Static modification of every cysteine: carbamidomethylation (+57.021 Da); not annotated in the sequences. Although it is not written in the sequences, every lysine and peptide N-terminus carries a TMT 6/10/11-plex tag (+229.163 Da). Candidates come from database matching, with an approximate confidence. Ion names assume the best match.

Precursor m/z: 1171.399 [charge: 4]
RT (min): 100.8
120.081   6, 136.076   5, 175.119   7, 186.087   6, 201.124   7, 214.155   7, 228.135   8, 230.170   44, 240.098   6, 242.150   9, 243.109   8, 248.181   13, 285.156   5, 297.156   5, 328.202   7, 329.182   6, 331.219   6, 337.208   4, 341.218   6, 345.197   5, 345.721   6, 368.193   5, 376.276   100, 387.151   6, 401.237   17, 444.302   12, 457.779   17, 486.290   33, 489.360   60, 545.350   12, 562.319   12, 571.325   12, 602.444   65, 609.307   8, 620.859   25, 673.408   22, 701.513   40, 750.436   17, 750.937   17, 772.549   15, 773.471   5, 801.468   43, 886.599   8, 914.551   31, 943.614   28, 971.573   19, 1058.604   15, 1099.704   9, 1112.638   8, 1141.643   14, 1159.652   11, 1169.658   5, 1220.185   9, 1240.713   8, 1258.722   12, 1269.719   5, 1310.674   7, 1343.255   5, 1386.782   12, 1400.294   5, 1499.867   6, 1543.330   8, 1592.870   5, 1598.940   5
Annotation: y1 +K at 376.276, y2 +I at 489.360, y3 +L at 602.444, y4 +V at 701.513, y5 +A at 772.549, y6 +N at 886.599, y7 +G at 943.614, y9 +GV at 1099.704, b1 +T at 331.219, b2 +L at 444.302, b3 +T at 545.350, b4 +Q at 673.408, b5 +Q at 801.468, b6 +L at 914.551, b7 +G at 971.573, b8 +S at 1058.604, b9 +T at 1159.652, b10 +V at 1258.722, b11 +Q at 1386.782, b12 +L at 1499.867, b13 +V at 1598.940, b9-H2O at 1141.643, b10-H2O at 1240.713, a5 at 773.471, int QG at 186.087, int TV at 201.124, int QL-CO at 214.155, int VQ at 228.135, int QL at 242.150, int GNA at 243.109, int QGV at 285.156, int TVQ at 329.182, int VQL at 341.218, int VGDD at 387.151, immonium F at 120.081, tag ion at 230.170
Ranked matches:
1. TLTQQLGSTVQLVGDDLFVTNPDRLQSGIEQGVGNAVLIK (confidence 0.99)
Calculated monoisotopic mass: 4681.5696 Da
Explained intensity: 71%
Bond coverage: 21 of 39
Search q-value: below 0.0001
Protein match: Enolase (eno, Q31QJ8)
Location: 300-339
Species: Synechococcus elongatus
Order not fixed by the main ion series: G14-Q31, G32-V33

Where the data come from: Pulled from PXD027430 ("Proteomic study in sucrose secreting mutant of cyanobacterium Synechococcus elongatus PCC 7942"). The sample was taken from Synechococcus elongatus PCC 7942 = FACHB-805. Sample details: strain: PCC 7942. Proteolytic enzyme: trypsin. MS/MS acquired on Q Exactive HF.